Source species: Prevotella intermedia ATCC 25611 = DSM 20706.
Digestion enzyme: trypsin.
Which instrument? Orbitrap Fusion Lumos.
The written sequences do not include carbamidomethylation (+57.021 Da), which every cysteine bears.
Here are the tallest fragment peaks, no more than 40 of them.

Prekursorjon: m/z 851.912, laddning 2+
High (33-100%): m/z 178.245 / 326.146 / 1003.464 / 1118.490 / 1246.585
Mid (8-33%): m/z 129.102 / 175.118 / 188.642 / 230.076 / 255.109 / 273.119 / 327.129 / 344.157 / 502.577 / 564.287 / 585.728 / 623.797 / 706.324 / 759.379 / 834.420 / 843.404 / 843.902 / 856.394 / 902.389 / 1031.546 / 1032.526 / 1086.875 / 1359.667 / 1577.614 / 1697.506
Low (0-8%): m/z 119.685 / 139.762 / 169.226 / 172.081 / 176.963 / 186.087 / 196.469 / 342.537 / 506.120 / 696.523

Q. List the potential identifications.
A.
#1 ANSAIKDFYENFQR | near certain

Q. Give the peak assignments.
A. 175.118 = y1, 186.087 = b2, 255.109 = b3-H2O, 273.119 = b3, 326.146 = b4-H2O, 327.129 = b4-NH3, 344.157 = b4, 564.287 = y4, 623.797 = y9++, 759.379 = y12++, 843.404 = parent-NH3++, 843.902 = parent-NH3++ isotope, 856.394 = y6, 1003.464 = y7, 1118.490 = y8, 1246.585 = y9, 1359.667 = y10

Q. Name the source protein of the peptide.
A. DUF4369 domain-containing protein (CTM59_10180, A0A0S3UMI4), residues 228 to 241 (not unique: other genes encoding it, 4).

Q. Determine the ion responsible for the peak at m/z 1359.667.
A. The ion at m/z 1359.667 is y10, corresponding to the last 10 residues (IKDFYENFQR), charge 1+.

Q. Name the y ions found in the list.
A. y1, y4, y6, y7, y8, y9, y10 and y12.

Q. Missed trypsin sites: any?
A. 1, located after K6.